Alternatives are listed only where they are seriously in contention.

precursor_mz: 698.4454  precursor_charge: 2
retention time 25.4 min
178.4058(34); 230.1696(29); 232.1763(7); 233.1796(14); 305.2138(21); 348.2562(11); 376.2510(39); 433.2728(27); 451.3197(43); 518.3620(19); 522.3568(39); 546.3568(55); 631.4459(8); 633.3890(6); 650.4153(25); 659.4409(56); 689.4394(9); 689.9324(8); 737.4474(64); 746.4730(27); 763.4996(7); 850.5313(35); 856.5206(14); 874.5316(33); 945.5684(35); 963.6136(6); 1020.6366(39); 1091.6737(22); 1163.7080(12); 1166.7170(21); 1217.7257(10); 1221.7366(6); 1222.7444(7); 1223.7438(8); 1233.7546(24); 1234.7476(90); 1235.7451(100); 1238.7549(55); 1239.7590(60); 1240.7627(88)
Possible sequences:
#1 (tmtpro)-AGLLSQAK(tmtpro): 0.99
Calculated monoisotopic mass: 1394.8742 Da
Error: +1.4 ppm
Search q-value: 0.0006
Source protein: Exosome complex component MTR3 (EXOSC6, Q5RKV6)
Species: Homo sapiens
Order taken from the database: none
Peak labels: 305.2138 tag ion; 348.2562 a1; 376.2510 b1; 433.2728 b2; 451.3197 y1; 518.3620 a3; 522.3568 y2; 546.3568 b3; 631.4459 a4; 633.3890 y3-NH3; 650.4153 y3; 659.4409 b4; 689.4394 prec-H2O²⁺; 689.9324 prec-NH3²⁺; 737.4474 y4; 746.4730 b5; 850.5313 y5; 856.5206 b6-H2O; 874.5316 b6; 945.5684 b7; 963.6136 y6; 1020.6366 y7

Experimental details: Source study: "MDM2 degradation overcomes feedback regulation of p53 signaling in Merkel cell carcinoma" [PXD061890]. Species: Homo sapiens. Digest: trypsin. Fragmentation by HCD; spectra measured on Orbitrap Fusion Lumos.